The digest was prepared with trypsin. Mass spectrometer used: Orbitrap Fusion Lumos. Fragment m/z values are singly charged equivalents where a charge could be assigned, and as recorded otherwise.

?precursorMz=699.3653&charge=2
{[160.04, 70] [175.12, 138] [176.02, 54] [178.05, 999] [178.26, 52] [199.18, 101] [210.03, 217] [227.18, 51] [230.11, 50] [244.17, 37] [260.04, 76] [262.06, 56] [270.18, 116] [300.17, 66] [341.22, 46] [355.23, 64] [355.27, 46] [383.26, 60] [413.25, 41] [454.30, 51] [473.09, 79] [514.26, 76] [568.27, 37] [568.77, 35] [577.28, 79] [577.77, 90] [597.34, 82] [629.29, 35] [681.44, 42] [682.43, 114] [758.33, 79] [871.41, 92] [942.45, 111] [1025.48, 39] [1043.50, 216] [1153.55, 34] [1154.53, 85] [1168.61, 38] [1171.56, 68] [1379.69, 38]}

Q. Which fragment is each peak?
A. y4 (514.26), y5 (629.29), y6 (758.33), y7 (871.41), y8 (942.45), y9 (1043.50), y10 (1171.56), b2 (227.18), b3 (355.23), y9-H2O (1025.48), y10-H2O (1153.55), y10-NH3 (1154.53), y10-H2O 2+ (577.28), y10-NH3 2+ (577.77), a2 (199.18)

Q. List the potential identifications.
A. ILQTAIEDHETK, probability 99%